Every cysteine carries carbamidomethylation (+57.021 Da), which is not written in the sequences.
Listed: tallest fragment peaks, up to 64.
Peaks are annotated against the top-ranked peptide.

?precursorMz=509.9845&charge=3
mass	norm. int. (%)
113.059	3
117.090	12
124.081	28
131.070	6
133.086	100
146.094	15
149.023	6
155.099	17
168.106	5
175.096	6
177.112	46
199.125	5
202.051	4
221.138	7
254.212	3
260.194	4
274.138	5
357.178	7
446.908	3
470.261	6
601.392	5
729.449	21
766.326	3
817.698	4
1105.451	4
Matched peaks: y7+ = 729.449, b3+ = 274.138, y5+ = 601.392, y2+ = 260.194
Top candidate: TTALVSLIGAIDLLK [very likely, 90%]
Modified residues: none | Elemental formula: C70H126N16O21 | Monoisotopic mass: 1526.9283 Da | Precursor error: +2.2 ppm | Neutral mass: 1526.932 Da | Stretches of unproven order: T1-A3, L4-I8, G9-A10, I11-L13, L14-K15

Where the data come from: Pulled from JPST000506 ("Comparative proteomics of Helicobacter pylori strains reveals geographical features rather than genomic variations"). Sample conditions: organism: Helicobacter pylori. Peptides were produced with trypsin as the protease.